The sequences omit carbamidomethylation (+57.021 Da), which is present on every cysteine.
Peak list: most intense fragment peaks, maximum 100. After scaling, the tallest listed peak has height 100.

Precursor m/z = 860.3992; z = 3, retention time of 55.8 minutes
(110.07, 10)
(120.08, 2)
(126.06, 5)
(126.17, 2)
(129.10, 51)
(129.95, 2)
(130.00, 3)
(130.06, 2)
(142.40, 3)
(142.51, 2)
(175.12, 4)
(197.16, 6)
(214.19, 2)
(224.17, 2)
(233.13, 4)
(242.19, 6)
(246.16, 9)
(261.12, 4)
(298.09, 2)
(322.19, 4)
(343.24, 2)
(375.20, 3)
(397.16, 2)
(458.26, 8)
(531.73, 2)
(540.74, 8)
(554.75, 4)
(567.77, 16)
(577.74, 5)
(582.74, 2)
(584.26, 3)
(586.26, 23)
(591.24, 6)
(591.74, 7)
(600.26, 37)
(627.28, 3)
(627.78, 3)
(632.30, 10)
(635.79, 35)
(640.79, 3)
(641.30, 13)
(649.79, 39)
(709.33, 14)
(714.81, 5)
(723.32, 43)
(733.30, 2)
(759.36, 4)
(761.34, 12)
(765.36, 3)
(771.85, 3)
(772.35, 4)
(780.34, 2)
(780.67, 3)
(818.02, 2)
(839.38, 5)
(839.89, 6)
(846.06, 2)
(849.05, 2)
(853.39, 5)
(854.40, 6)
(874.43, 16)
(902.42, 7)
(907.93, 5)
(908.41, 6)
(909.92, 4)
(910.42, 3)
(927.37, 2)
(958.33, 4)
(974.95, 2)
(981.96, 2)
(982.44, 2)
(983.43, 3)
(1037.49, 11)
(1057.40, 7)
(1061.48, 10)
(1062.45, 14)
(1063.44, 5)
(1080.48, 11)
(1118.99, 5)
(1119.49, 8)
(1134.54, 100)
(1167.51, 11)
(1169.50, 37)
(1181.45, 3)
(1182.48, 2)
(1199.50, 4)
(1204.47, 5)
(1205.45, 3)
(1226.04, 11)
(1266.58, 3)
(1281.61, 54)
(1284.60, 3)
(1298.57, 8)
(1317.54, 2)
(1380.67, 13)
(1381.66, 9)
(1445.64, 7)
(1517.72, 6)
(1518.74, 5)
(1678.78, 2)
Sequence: KITDCFHCHVFPYLEQEEAR
Estimated confidence: 99%
PTMs: only the fixed ones
Mass error: +1.0 ppm
Bonds covered: 17 of 19
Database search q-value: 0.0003
Observed mass: 2578.176 Da
Fragment assignments: 175.12 (y1+); 246.16 (y2+); 375.20 (y3+); 632.30 (y5+); 761.34 (y6+); 874.43 (y7+); 1037.49 (y8+); 1134.54 (y9+); 567.77 (y9++); 1281.61 (y10+); 641.30 (y10++); 1380.67 (y11+); 1517.72 (y12+); 759.36 (y12++); 839.38 (y13++); 907.93 (y14++); 1061.48 (y16++); 1118.99 (y17++); 1169.50 (y18++); 1226.04 (y19++); 242.19 (b2+); 343.24 (b3+); 458.26 (b4+); 765.36 (b6+); 902.42 (b7+); 1062.45 (b8+); 531.73 (b8++); 1199.50 (b9+); 600.26 (b9++); 1298.57 (b10+); 649.79 (b10++); 1445.64 (b11+); 723.32 (b11++); 771.85 (b12++); 853.39 (b13++); 909.92 (b14++); 1167.51 (b18++); 224.17 (b2-H2O+); 1182.48 (b9-NH3+); 591.74 (b9-NH3++); 640.79 (b10-H2O++); 714.81 (b11-NH3++); 214.19 (a2+); 854.40 (precursor-H2O+++); 233.13 (internal PY-CO); 261.12 (internal PY); 298.09 (internal HC); 397.16 (internal CHV); 110.07 (Imm-H); 120.08 (Imm-F); 772.35 (b12++ M+1); 839.89 (y13++ M+1); 1119.49 (y17++ M+1)

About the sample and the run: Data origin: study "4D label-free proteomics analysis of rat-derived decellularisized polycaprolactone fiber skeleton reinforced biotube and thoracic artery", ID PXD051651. Sample origin: Rattus norvegicus. Conditions of this sample: material: decellularized polycaprolactone fiber reinforced biotube. The digest was prepared with trypsin. MS/MS on Orbitrap Fusion, fragmentation by HCD.